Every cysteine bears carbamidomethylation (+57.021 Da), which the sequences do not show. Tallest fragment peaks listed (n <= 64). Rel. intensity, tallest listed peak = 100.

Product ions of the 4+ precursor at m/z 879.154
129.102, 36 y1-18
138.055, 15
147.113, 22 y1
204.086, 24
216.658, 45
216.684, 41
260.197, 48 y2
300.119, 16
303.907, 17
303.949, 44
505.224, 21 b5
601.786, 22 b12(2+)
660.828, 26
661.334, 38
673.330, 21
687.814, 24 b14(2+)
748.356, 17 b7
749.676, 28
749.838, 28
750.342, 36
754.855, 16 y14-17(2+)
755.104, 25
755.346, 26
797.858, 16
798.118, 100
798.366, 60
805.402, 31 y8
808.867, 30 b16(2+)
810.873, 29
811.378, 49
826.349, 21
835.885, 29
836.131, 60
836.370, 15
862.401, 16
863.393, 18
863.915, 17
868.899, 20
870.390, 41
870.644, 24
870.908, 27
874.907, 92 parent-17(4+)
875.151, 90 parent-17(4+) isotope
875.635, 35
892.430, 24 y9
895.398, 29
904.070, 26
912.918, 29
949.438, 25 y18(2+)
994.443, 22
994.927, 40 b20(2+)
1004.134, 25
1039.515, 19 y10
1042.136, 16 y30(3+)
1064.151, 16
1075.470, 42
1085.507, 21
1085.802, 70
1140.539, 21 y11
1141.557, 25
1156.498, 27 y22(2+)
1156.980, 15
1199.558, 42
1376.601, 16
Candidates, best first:
1. SSSKDSRPSQAAGDNQGDEAKEQTFSGGTSQDIK - 90%
Mods: none | Formula: C140H225N45O61 | Cleavages seen: 13 of 33 | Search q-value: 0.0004 | From protein: Thyroid hormone receptor-associated protein 3 (Thrap3, Q569Z6) | Location: 182-215 | Taxon: Mus musculus | Observed mass: 3512.587 Da | Residues the ladder does not order: S1-K4, S6-R7, P8-A12, G13-D14, N15-Q16, G17-A20, K21-Q23, G27-D32

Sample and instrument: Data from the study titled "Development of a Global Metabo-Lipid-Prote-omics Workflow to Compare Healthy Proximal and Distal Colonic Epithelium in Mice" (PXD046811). The specimen is from Mus musculus. Conditions of this sample: genotype: wild type; health: healthy. The proteins had been digested by trypsin. Setup: Q Exactive HF-X, HCD.